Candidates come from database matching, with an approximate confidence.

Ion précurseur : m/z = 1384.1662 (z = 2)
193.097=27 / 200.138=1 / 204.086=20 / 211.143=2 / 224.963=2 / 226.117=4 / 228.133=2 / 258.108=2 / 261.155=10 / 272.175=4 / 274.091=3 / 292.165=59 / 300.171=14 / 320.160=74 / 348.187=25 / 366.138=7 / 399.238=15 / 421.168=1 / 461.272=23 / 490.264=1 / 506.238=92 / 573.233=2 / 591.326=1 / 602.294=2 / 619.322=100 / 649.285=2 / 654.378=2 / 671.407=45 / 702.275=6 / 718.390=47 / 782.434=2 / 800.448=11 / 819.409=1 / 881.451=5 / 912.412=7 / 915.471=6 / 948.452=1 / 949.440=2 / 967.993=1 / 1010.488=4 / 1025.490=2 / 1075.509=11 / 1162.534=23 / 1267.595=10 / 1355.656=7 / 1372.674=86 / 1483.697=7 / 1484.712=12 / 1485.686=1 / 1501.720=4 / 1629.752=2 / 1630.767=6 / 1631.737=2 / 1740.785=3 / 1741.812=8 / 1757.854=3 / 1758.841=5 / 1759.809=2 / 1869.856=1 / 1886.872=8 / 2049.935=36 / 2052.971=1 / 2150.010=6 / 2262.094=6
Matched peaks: 193.097 a1 | 211.143 int. PL | 226.117 int. QP | 258.108 int. EQ | 261.155 y2 | 272.175 int. WL-CO | 292.165 a2 | 300.171 int. WL | 320.160 b2 | 348.187 y3 | 399.238 int. VWL | 421.168 int. YEQ | 461.272 y4 | 506.238 b3 | 573.233 int. PLSC[+57.0215]D | 591.326 a4 | 619.322 b4 | 654.378 y6-NH3 | 671.407 y6 | 702.275 int. PLSC[+57.0215]DE | 718.390 b5 | 782.434 y7-H2O | 800.448 y7 | 881.451 b6 | 915.471 y8 | 1010.488 b7 | 1075.509 y9 | 1162.534 y10 | 1267.595 b9 | 1355.656 y12-NH3 | 1372.674 y12 | 1483.697 y13-NH3 | 1484.712 y13-NH3 isotope | 1869.856 y16-NH3 | 1886.872 y16 | 2049.935 y17 | 2262.094 y19
Best match: [+57.0215]-YVWLVYEQEQPLSC[+57.0215]DEPILSNK
Match probability: 75%
Runners-up: anything else (25%)
Measured neutral mass: 2766.318 Da

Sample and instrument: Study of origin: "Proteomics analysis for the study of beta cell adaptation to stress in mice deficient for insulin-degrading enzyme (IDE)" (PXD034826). The sample was obtained from Mus musculus. The sample: strain: NOD; material: pancreatic islets. Peptides were produced with trypsin as the protease. Instrument: timsTOF. Peaks come from MaxQuant's processed lists, in which most multiply charged fragments are given as 1+.